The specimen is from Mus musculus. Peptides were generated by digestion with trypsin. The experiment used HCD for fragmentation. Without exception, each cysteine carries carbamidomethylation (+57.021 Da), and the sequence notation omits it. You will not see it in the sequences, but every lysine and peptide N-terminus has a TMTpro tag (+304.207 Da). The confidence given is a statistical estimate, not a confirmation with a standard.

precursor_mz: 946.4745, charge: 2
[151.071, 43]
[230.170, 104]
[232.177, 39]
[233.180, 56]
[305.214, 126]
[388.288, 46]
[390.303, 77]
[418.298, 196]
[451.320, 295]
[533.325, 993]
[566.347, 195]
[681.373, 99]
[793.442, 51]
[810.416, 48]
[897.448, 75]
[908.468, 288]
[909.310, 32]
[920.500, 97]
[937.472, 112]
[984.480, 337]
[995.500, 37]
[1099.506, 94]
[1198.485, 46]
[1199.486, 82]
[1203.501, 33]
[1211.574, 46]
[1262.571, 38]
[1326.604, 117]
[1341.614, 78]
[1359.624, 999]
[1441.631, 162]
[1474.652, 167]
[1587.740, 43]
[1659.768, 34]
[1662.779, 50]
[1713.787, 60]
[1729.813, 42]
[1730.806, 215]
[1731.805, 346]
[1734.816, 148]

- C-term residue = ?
  Lysine (K).

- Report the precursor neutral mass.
  1890.934 Da, i.e. (m/z − 1.00728) × 2.

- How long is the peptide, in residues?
  Residues: 11.

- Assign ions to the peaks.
  451.320 y1 +K
566.347 y2 +D
681.373 y3 +D
810.416 y4 +E
897.448 y5 +S
984.480 y6 +S
1099.506 y7 +D
1262.571 y8 +Y
1359.624 y9 +P
1474.652 y10 +D
418.298 b1 +L
533.325 b2 +D
793.442 b4 +PY
908.468 b5 +D
995.500 b6 +S
1211.574 b8 +SE
1326.604 b9 +D
1441.631 b10 +D
1341.614 y9-H2O
390.303 a1
937.472 precursor-H2O^2+
305.214 tag ion

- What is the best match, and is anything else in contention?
  1. LDPYDSSEDDK	99%

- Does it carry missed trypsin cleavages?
  No missed cleavages.

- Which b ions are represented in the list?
  b1, b2, b4, b5, b6, b8, b9 and b10.